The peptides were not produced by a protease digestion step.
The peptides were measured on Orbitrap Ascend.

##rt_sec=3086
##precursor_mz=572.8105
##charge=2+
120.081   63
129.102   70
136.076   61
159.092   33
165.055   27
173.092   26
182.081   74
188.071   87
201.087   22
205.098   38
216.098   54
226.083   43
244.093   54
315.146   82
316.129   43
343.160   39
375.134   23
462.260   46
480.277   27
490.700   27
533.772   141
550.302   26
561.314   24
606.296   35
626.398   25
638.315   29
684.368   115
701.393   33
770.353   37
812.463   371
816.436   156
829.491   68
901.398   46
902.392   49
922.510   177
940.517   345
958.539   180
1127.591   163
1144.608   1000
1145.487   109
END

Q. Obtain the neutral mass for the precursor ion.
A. Take the m/z, subtract 1.00728, multiply what remains by 2, and you get 1143.606 Da.

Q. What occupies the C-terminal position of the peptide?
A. Tryptophan, written W.

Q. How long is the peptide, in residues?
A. Length: 9 residues.

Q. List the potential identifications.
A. GEVRLEKQW
P(correct): 99%
Runners-up: n/a

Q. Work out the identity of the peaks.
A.
  159.092 imm. W
  205.098 y_1
  315.146 y_2-H2O
  316.129 y_2-NH3
  684.368 b_6
  812.463 b_7
  922.510 b_8-H2O
  940.517 b_8
  958.539 y_7
  1144.608 precursor

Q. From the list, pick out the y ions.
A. y1 and y7.

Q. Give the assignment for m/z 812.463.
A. For m/z 812.463, the assignment is b_7: the first 7 residues (GEVRLEK), charge 1+.